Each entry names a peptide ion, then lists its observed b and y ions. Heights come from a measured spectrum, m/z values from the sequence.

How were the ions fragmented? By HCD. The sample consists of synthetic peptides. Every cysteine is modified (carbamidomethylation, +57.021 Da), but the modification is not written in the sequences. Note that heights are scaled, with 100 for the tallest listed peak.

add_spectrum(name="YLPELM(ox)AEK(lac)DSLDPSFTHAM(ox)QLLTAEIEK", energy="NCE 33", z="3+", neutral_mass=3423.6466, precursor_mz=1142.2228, moz=np.array([916.467, 690.367, 389.239, 147.113, 276.155, 518.282, 589.319, 277.155, 803.451, 1831.926, 1262.666, 1191.629, 1331.649, 1131.552, 1231.610, 1399.725, 700.366, 1074.038, 1500.773, 973.980, 1296.131, 1044.594, 824.424, 750.890, 616.334, 503.250, 867.940, 1647.841, 763.370, 834.407, 374.207]), I=np.array([100, 34, 27, 25, 25, 21, 21, 17, 16, 16, 16, 15, 15, 13, 12, 12, 12, 12, 10, 9, 9, 8, 8, 8, 6, 5, 4, 4, 4, 4, 2]), label=["y16^2", "y6", "y3", "y1", "y2", "y4", "y5", "b2", "y7", "y16", "y11", "y10", "y23^2", "y20^2", "y21^2", "y12", "y12^2", "y19^2", "y13", "y17^2", "y22^2", "y9", "y14^2", "y13^2", "b5", "b4", "y15^2", "y14", "b6", "b7", "b3"])

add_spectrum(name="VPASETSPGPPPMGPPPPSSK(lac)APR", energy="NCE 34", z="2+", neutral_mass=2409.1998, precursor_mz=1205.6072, moz=np.array([792.914, 1105.600, 1738.895, 1162.621, 1008.547, 744.387, 1487.767, 869.951, 1390.715, 175.119, 911.495, 272.172, 197.128]), I=np.array([100, 84, 73, 66, 50, 46, 42, 41, 29, 18, 18, 17, 15]), label=["y15^2", "y10", "y17", "y11", "y9", "y14^2", "y14", "y17^2", "y13", "y1", "y8", "y2", "b2"])

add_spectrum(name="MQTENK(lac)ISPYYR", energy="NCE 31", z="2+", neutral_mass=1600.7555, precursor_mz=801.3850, moz=np.array([685.330, 798.414, 598.298, 1342.664, 260.106, 1241.616, 175.119, 1112.573, 998.531, 361.154, 604.240, 804.356, 338.182, 501.246, 1470.722, 1004.472, 917.440, 490.197, 556.790, 714.329]), I=np.array([100, 85, 72, 66, 65, 38, 32, 28, 25, 23, 12, 11, 10, 10, 3, 2, 2, 2, 1, 1]), label=["y5", "y6", "y4", "y10", "b2", "y9", "y1", "y8", "y7", "b3", "b5", "b6", "y2", "y3", "y11", "b8", "b7", "b4", "y8^2", "b11^2"])

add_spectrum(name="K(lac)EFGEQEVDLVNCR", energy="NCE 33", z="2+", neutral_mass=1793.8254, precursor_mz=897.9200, moz=np.array([330.166, 175.119, 477.234, 1318.606, 1346.647, 663.298]), I=np.array([100, 64, 42, 19, 19, 15]), label=["b2", "y1", "b3", "y11", "b11", "b5"])

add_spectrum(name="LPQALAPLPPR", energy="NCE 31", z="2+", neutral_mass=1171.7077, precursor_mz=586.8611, moz=np.array([175.119, 579.361, 369.224, 834.520, 530.319, 650.398, 763.482, 962.578, 410.240, 272.172, 211.144, 339.203, 594.361, 382.245, 290.184, 482.309, 804.498]), I=np.array([100, 69, 52, 34, 34, 33, 32, 30, 26, 16, 13, 10, 9, 7, 1, 1, 1]), label=["y1", "y5", "y3", "y8", "y10^2", "y6", "y7", "y9", "b4", "y2", "b2", "b3", "b6", "y7^2", "y5^2", "y4", "b8"])

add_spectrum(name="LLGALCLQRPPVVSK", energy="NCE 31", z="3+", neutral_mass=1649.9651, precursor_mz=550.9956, moz=np.array([712.906, 147.113, 234.145, 227.175, 592.334, 648.876, 333.213, 284.197, 626.387, 769.448, 684.395, 1023.631, 910.547, 628.349, 782.488, 355.234, 741.433, 512.319, 1183.662, 432.282, 659.887, 455.777, 529.334]), I=np.array([100, 87, 71, 46, 41, 35, 34, 33, 30, 22, 18, 17, 13, 12, 7, 7, 6, 6, 6, 5, 4, 3, 2]), label=["y13^2", "y1", "y2", "b2", "y10^2", "y11^2", "y3", "b3", "y6", "y14^2", "y12^2", "y9", "y8", "b6", "y7", "b4", "b7", "y9^2", "y10", "y4", "b12^2", "y8^2", "y5"])